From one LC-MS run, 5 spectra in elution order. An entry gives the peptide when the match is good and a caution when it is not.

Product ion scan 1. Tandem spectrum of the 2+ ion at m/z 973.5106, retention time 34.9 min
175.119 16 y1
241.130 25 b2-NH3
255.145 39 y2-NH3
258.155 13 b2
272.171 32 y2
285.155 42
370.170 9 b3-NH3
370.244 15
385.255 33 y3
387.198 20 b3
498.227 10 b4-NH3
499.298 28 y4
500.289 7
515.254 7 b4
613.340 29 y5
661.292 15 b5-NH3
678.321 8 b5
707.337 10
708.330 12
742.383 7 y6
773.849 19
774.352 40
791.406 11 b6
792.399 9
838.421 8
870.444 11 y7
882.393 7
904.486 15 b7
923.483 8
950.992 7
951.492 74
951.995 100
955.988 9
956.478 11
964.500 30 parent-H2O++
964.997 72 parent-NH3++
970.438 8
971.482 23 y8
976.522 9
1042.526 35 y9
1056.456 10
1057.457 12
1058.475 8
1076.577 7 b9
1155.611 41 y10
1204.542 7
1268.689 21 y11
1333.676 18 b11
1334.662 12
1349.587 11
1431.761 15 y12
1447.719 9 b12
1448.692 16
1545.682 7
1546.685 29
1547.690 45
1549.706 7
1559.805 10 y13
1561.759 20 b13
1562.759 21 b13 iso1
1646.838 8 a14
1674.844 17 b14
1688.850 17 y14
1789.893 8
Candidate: TREQYILATQQ(deam)NNLPR
Certainty: 95%
PTMs: deamidation on Q11
Monoisotopic mass: 1945.0017 Da
Protein match: Zeta-sarcoglycan (SGCZ, Q96LD1)
Protein positions: 2-17

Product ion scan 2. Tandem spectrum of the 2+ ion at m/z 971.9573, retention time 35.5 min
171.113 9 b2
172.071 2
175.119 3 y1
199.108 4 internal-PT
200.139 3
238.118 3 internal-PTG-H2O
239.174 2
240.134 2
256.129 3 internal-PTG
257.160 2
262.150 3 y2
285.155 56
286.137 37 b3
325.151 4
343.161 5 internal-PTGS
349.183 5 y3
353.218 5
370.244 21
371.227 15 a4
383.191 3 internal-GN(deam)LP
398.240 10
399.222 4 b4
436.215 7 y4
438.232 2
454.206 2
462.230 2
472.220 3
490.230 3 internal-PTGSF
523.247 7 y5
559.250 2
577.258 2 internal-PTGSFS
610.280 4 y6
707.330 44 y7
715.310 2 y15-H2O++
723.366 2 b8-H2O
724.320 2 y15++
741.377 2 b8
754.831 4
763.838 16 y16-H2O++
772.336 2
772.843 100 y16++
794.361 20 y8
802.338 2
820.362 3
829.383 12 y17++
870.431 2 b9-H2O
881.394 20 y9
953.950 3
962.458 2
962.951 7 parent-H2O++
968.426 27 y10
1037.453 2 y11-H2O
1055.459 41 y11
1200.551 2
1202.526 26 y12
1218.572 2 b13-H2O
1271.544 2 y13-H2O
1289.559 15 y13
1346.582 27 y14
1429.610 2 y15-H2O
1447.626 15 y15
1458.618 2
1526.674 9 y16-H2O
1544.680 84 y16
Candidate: LGN(deam)LPTGSFSSSSPSSSSSR
Certainty: 98%
PTMs: deamidation on N3
Monoisotopic mass: 1941.8916 Da
Protein match: Zeta-sarcoglycan (SGCZ, Q96LD1)
Protein positions: 245-264

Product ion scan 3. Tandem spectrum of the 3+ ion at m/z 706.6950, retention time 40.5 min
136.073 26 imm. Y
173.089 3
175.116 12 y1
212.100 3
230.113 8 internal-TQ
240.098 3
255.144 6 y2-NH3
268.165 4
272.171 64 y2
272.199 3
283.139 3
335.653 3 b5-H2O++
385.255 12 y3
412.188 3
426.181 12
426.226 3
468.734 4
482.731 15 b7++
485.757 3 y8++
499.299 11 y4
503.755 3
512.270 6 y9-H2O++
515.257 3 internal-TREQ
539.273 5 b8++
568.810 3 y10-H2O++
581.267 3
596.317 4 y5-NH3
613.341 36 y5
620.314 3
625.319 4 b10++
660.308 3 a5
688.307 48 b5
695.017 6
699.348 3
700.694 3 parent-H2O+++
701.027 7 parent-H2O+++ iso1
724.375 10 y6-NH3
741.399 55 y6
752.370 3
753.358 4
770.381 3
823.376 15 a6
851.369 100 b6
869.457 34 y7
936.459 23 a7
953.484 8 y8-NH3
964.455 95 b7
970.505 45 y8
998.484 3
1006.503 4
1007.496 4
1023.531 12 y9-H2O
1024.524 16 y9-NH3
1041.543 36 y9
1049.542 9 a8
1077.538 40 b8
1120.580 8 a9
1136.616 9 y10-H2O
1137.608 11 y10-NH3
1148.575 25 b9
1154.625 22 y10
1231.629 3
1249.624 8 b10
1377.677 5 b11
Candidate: (ac)-MTREQYILATQQNNLPR
Certainty: 99%
PTMs: acetylation on the N-terminus
Monoisotopic mass: 2117.0688 Da
Protein match: Zeta-sarcoglycan (SGCZ, Q96LD1)
Protein positions: 1-17

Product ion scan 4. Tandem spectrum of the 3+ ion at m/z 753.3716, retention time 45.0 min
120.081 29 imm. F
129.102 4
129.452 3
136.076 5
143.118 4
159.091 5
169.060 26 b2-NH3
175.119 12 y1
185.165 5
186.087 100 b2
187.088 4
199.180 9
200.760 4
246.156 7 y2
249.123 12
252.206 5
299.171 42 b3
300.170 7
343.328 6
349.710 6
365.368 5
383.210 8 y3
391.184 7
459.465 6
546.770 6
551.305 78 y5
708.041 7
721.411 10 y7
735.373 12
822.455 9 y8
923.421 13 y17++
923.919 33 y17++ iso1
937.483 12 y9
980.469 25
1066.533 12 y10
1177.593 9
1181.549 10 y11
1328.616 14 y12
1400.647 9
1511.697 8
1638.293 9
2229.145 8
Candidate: GQIIGNFQAFDEDTGLPAHAR with an M+1 precursor
Certainty: 70%
Other possibilities: GQIIGN(deam)FQAFDEDTGLPAHAR, probability 15%; GQIIGNFQ(deam)AFDEDTGLPAHAR, probability 5%
Protein match: Desmoglein-2 (DSG2, Q14126)
Protein positions: 407-427

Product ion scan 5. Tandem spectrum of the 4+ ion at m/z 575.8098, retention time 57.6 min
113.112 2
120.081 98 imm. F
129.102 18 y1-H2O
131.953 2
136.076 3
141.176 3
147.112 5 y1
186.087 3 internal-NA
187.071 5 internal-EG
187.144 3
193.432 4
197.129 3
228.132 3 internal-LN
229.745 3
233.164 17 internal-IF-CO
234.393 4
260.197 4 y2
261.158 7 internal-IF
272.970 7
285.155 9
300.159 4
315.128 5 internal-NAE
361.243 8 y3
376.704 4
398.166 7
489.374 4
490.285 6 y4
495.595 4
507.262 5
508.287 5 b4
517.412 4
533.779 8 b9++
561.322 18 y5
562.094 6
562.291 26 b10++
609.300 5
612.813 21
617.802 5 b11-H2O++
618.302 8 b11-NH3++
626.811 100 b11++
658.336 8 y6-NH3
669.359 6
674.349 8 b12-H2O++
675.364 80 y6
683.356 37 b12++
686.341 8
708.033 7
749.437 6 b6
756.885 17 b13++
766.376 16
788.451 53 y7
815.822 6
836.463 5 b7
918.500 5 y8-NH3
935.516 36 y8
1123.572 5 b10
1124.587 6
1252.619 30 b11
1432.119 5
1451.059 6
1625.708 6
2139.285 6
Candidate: KELHLQSTEGEIFLNAETIK
Certainty: 99%
PTMs: none
Monoisotopic mass: 2299.2060 Da
Protein match: Zeta-sarcoglycan (SGCZ, Q96LD1)
Protein positions: 225-244

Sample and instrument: Biological source: Homo sapiens. Protein cleavage by trypsin. Frag. method: HCD.